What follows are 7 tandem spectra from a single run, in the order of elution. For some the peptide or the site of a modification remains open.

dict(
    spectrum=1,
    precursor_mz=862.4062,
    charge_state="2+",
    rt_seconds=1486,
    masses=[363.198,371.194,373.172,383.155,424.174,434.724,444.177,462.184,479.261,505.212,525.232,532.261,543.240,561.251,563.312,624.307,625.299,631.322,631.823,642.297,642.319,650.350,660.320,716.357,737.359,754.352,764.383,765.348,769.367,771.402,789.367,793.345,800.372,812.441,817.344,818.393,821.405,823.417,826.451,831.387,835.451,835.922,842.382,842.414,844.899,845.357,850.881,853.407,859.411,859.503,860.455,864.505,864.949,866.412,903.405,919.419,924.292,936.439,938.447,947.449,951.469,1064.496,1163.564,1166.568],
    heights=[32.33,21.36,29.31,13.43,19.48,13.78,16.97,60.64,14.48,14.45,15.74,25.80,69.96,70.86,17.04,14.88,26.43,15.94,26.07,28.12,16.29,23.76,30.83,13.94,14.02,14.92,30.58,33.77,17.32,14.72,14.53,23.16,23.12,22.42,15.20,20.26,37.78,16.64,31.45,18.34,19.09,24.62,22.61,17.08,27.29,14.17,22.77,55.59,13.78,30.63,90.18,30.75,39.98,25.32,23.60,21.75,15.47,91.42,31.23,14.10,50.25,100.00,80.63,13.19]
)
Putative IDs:
#1 TSTGDVVQN(deam)GNSTVSTR | very strong
Mods: deamidation on N9; Precursor mass error: -2.4 ppm
Peak assignments: y3 (363.20) | y5 (563.31) | y6 (650.35) | y7 (764.38) | y8 (821.41) | y9 (936.44) | y10 (1064.50) | y11 (1163.56) | y12++ (631.82) | b5 (462.18) | b6 (561.25) | b7 (660.32) | b9 (903.41) | y9-NH3 (919.42) | b5-H2O (444.18) | b6-H2O (543.24) | prec-H2O++ (853.41) | int(GDVV) (371.19) | int(TGDV) (373.17)

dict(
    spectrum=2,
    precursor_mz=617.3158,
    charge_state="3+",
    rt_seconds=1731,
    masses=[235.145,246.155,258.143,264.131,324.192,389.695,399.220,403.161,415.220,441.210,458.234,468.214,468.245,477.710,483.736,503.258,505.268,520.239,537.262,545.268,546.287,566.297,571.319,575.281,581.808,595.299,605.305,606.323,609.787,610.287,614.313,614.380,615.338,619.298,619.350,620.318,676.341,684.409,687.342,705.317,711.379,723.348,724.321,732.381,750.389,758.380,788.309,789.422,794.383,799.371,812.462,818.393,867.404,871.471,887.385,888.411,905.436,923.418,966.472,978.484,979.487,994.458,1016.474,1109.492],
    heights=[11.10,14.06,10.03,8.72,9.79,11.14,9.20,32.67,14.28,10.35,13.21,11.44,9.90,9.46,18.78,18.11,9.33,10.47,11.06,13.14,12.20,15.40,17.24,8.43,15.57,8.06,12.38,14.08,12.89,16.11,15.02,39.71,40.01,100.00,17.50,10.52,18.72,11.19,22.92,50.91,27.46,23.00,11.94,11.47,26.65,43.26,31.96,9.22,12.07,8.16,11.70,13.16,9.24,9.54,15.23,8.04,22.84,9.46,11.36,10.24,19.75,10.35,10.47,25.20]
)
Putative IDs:
#1 RPQPSPSPMLAAASPDAR at M+1 | strong
Mods: none
Peak assignments: y2 (246.16) | y4 (458.23) | y5 (545.27) | y7 (687.34) | y8 (758.38) | y9 (871.47) | b7 (750.39) | b9 (978.48) | b10++ (546.29) | b11++ (581.81) | y4-NH3 (441.21) | y5-H2O++ (264.13) | b7-H2O (732.38) | b8-H2O++ (415.22) | b9 iso1 (979.49)

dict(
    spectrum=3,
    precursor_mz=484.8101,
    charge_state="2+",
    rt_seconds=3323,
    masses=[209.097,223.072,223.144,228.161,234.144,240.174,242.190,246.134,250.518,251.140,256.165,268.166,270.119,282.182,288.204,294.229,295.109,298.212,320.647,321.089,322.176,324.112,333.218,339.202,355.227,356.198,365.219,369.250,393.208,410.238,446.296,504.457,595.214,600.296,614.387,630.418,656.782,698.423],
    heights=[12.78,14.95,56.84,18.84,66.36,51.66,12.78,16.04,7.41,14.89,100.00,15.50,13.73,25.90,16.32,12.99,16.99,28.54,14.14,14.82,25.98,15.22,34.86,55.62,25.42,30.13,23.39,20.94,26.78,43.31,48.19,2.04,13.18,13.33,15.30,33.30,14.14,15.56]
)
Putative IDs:
#1 (+26)-QLAALLVSK | strong
Mods: an acetaldehyde adduct on the N-terminus; Precursor mass error: -1.0 ppm
Peak assignments: y2 (234.14) | y4 (446.30) | y6 (630.42) | b2 (268.17) | b3 (339.20) | b4 (410.24) | b2-NH3 (251.14) | b3-NH3 (322.18) | b4-NH3 (393.21) | a2 (240.17) | int(LAA) (256.17) | int(ALL) (298.21) | int(LAAL) (369.25)

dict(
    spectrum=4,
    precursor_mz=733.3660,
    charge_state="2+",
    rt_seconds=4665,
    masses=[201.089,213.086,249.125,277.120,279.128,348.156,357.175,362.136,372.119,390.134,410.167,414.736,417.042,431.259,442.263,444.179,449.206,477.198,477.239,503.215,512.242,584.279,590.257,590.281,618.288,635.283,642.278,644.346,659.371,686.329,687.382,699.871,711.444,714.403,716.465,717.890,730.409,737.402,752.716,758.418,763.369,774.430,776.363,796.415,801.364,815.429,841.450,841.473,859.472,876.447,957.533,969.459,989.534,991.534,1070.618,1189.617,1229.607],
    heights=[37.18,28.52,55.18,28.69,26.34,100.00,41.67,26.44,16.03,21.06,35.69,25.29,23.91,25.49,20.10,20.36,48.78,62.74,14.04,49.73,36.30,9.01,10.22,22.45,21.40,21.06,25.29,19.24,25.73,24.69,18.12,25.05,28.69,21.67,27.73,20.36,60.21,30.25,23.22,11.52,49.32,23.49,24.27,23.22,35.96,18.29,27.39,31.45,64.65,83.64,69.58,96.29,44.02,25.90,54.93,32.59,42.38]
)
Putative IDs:
#1 (+26)-SYAELLQDLMEK | very weak
Peak assignments: y6 (763.37) | y7 (876.45) | y8 (989.53) | y10 (1189.62) | b2 (277.12) | b3 (348.16) | b4 (477.20) | b5 (590.28) | y5-NH3 (618.29) | a2 (249.13) | a4 (449.21) | int(LQD) (357.18)

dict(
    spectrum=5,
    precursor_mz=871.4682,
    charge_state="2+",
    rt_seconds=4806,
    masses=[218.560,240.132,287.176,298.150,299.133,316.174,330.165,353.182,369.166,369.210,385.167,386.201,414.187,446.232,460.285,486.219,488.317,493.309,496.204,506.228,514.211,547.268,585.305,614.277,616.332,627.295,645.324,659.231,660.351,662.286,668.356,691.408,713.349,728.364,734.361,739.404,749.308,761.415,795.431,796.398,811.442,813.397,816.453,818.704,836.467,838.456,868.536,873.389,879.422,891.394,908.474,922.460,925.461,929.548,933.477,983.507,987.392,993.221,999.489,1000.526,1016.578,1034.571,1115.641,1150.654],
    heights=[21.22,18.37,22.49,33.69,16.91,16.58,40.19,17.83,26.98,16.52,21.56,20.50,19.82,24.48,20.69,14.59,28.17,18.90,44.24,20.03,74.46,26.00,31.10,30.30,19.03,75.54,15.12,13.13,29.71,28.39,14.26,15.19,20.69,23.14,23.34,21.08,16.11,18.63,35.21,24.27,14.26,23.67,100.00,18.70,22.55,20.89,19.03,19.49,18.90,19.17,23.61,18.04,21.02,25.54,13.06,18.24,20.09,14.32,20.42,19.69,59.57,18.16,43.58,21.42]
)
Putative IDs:
#1 (+26)-DGVSELVSIGEAVTALR | strong
Mods: an acetaldehyde adduct on the N-terminus; Precursor mass error: -2.3 ppm
Peak assignments: y4 (460.29) | y8 (816.45) | y9 (929.55) | y10 (1016.58) | y11 (1115.64) | b4 (385.17) | b5 (514.21) | b6 (627.30) | b8 (813.40) | b10 (983.51) | b5-H2O (496.20) | b9-H2O (908.47) | a5 (486.22) | int(SEL) (330.17)

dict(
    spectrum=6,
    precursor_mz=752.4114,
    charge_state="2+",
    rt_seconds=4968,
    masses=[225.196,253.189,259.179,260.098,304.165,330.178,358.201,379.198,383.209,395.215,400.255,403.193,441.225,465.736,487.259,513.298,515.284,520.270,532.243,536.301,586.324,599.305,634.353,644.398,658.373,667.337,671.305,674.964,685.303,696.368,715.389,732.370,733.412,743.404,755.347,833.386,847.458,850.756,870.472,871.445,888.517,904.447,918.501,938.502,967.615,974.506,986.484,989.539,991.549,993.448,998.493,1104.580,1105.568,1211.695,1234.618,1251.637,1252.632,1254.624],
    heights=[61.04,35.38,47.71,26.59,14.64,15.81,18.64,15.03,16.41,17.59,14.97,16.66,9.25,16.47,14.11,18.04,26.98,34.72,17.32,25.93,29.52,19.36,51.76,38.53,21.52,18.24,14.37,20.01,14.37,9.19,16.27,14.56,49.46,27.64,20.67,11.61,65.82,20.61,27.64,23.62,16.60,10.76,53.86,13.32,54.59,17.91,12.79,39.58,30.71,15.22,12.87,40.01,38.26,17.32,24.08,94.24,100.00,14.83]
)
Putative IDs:
#1 (+26)-ILFDAANVLTGSTR | strong
Mods: an acetaldehyde adduct on the N-terminus; Precursor mass error: -0.7 ppm
Peak assignments: y6 (634.35) | y7 (733.41) | y8 (847.46) | y9 (918.50) | y10 (989.54) | y11 (1104.58) | y12 (1251.64) | b2 (253.19) | b3 (400.26) | b4 (515.28) | b5 (586.32) | b8 (870.47) | y4-NH3 (403.19) | y12-NH3 (1234.62) | a2 (225.20) | prec-H2O++ (743.40) | y12 iso1 (1252.63)

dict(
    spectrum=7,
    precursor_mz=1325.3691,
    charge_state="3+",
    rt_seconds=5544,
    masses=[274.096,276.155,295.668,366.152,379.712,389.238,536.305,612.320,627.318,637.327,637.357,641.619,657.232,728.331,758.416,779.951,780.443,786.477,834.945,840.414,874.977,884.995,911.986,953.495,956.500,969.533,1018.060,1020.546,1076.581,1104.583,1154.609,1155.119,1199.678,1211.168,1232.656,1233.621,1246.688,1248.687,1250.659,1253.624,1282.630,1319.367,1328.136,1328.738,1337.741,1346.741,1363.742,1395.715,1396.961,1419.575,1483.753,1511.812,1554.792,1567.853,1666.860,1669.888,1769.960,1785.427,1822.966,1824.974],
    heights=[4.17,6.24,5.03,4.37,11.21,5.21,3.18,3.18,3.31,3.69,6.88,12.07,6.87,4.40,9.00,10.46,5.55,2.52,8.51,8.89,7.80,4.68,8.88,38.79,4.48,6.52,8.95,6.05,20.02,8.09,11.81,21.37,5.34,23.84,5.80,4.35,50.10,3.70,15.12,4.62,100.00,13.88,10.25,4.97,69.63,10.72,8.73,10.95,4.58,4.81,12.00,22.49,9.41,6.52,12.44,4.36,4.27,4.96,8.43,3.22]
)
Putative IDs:
#1 LPDSEIGQIPTVIFGTVN(deam)GVIGVIASLPQEQYTFLEK | strong
Mods: deamidation on N18; Precursor mass error: -3.1 ppm
Peak assignments: y2 (276.16) | y3 (389.24) | y4 (536.31) | y5 (637.36) | y10 (1282.63) | y11 (1395.72) | y14 (1666.86) | y16 (1822.97) | y16++ (911.99) | y18++ (1018.06) | y23++ (1232.66) | y34++ (1824.97) | b8 (840.41) | b9 (953.50) | b12 (1250.66) | b13 (1363.74) | b15 (1567.85) | b6-H2O (637.33) | b12-NH3 (1233.62) | b13-NH3 (1346.74) | prec-H2O+++ (1319.37)

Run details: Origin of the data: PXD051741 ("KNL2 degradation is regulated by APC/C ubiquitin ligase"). organism=Arabidopsis thaliana. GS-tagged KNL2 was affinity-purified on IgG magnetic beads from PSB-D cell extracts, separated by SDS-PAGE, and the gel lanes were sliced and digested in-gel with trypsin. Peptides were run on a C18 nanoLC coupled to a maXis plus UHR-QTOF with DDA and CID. Protease: trypsin. Instrument = maXis.